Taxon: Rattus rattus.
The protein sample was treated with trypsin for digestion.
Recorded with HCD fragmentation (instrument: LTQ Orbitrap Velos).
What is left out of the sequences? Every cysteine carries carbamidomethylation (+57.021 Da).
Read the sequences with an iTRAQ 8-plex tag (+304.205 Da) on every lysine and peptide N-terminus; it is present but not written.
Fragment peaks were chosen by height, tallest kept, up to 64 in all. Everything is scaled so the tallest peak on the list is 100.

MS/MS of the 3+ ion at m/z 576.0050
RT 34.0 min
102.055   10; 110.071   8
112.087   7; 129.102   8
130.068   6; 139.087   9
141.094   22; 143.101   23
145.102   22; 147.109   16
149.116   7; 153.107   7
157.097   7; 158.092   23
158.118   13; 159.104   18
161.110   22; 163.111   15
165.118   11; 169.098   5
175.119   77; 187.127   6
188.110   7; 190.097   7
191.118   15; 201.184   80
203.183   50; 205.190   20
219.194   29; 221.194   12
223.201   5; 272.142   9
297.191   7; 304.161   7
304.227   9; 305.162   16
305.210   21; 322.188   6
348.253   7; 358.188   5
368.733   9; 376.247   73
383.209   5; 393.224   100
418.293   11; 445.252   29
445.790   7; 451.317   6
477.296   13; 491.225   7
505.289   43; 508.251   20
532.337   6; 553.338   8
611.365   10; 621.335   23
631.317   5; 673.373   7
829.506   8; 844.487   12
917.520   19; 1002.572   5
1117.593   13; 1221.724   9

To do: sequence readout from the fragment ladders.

The precursor has m/z 576.0050 and charge 3+, which gives a neutral mass of 1724.993 Da.

y ions read from the C-terminal end; the starting point is water plus a proton (19.018):
y1 175.119: +156.101 = R
y2 322.188: +147.069 = F
y3 393.224: +71.036 = A
y4 508.251: +115.027 = D
y5 621.335: +113.084 = L/I
y? 1221.724: +600.389 = a gap (residues unknown)
MH+ - last y ion: 504.28 = perhaps A + E, after taking off the terminal +304.21 (order unknown)

We read the b series from the N-terminus, starting from a proton (1.007):
b1 376.247: +375.240 = A with the terminal +304.21
b2 505.289: +129.042 = E

These singly charged ions give only part of the sequence: AE(600.389 Da)LDAFR. I and L are not distinguished.

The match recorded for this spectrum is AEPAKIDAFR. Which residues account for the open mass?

Gap 600.389 -> PAK(itraq8) (600.390)
Total: 1725.003 Da calculated, 1724.993 Da from the precursor.

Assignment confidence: 0.99
Labelled peaks:
y1	175.119
y2	322.188
y3	393.224
y4	508.251
y5	621.335
y8	1221.724
y8^2	611.365
b1	376.247
b2	505.289
b5^2	553.338
y1-NH3	158.092
y2-NH3	305.162
y4-NH3	491.225
a1	348.253
a2	477.296
int. PA	169.098
int. PAKID	829.506
E immonium	102.055
R-NH3 immonium	112.087
intact tag	305.210